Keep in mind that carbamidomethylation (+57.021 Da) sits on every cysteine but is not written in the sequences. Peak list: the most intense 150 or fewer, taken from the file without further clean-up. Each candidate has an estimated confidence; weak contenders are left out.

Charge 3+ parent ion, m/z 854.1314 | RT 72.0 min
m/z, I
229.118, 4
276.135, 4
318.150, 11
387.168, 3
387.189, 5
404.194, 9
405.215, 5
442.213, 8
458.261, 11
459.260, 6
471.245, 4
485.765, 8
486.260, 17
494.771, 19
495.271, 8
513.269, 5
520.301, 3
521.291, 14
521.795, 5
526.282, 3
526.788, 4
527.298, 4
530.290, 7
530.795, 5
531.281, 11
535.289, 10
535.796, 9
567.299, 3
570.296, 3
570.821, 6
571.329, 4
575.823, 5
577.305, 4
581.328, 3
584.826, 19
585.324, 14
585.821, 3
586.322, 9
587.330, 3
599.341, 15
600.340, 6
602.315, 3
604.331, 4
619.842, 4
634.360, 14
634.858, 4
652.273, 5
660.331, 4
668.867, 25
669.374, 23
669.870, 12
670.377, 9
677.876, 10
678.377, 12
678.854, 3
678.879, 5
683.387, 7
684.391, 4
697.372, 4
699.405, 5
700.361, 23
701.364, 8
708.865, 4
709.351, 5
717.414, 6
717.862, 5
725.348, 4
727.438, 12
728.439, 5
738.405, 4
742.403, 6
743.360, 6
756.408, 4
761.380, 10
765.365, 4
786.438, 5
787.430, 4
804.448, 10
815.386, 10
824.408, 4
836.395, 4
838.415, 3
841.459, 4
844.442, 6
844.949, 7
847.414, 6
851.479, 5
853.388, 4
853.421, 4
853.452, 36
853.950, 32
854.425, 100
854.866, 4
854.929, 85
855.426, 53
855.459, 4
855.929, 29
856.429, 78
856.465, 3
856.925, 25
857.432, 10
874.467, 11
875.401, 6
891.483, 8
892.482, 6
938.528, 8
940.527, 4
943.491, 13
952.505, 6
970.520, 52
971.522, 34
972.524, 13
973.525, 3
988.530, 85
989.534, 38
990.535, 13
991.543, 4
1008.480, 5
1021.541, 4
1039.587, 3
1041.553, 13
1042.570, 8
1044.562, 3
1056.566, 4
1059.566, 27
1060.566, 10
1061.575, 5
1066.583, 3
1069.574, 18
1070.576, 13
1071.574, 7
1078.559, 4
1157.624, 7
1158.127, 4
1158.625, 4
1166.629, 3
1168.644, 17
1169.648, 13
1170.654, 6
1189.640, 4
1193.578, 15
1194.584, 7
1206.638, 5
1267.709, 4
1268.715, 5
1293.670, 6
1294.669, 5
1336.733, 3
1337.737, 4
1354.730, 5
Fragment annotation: y5 (604.331), y6 +L (717.414), y7 +S (804.448), y8 +S (891.483), y9 +P (988.530), y9 2+ (494.771), y10 +A (1059.566), y10 2+ (530.290), y11 +F (1206.638), y12 +S (1293.670), y22 2+ (1166.629), b2 +VE (229.118), b4 +TG (387.189), b5 +V (486.260), b6 +L (599.341), b7 +K (727.438), b9 +PN (938.528), b10 +M (1069.574), b10 2+ (535.289), b11 +V (1168.644), b11 2+ (584.826), b12 +V (1267.709), b12 2+ (634.360), b13 +S (1354.730), b13 2+ (677.876), y4-H2O (458.261), y6-H2O (699.405), y7-H2O (786.438), y7-NH3 (787.430), y9-H2O (970.520), y9-H2O 2+ (485.765), y10-H2O (1041.553), y22-H2O 2+ (1157.624), b6-H2O (581.328), b10-H2O 2+ (526.282), b11-H2O 2+ (575.823), b13-H2O (1336.733), b13-H2O 2+ (668.867), b14-H2O 2+ (742.403), internal VSFA (405.215), internal PNMV (442.213), internal PSSLQ (513.269), y4-H2O isotope (459.260), y9 2+ isotope (495.271), b10-H2O 2+ isotope (526.788), y10 2+ isotope (530.795), b10 2+ isotope (535.796), b11 2+ isotope (585.324), b11 2+ 2nd isotope (585.821), b6 isotope (600.340), b12 2+ isotope (634.858), b13-H2O 2+ isotope (669.374), b13-H2O 2+ 2nd isotope (669.870), b13-H2O 2+ 3rd isotope (670.377), b13 2+ isotope (678.377), b13 2+ 2nd isotope (678.879), b7 isotope (728.439), y8 isotope (892.482), y9-H2O isotope (971.522), y9-H2O 2nd isotope (972.524), y9-H2O 3rd isotope (973.525), y9 isotope (989.534), y9 2nd isotope (990.535), y9 3rd isotope (991.543), y10 isotope (1060.566), y10 2nd isotope (1061.575), b10 isotope (1070.576), b10 2nd isotope (1071.574), y22-H2O 2+ isotope (1158.127), y22-H2O 2+ 2nd isotope (1158.625), b11 isotope (1169.648), b11 2nd isotope (1170.654), b12 isotope (1268.715), y12 isotope (1294.669), b13-H2O isotope (1337.737)
Candidates:
#1 VETGVLKPNMVVSFAPSSLQTEVK	99%
Elemental formula: C114H190N28O36S | Monoisotopic mass: 2559.3618 Da | Error: +4.1 ppm | Cleavages seen: 16 of 23 | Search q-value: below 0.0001 | Protein match: Elongation factor 1-alpha (XAT740_LOCUS48104, A0A816B8C7) | Location: 63-86 | Stretches of unproven order: V1-E2, T3-G4, P8-N9, Q20-K24

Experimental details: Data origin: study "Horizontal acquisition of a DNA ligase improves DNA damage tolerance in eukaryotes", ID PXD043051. The sample under study is from Adineta vaga. Bdelloid rotifer Adineta vaga was exposed to X-ray radiation and its soluble proteome was compared with non-irradiated animals at several times after irradiation. The aim was to find proteins induced by ionizing radiation, such as a horizontally acquired DNA ligase. Sample details: material: whole animal soluble protein extract. Digestion enzyme: trypsin. Acquisition instrument: timsTOF Pro.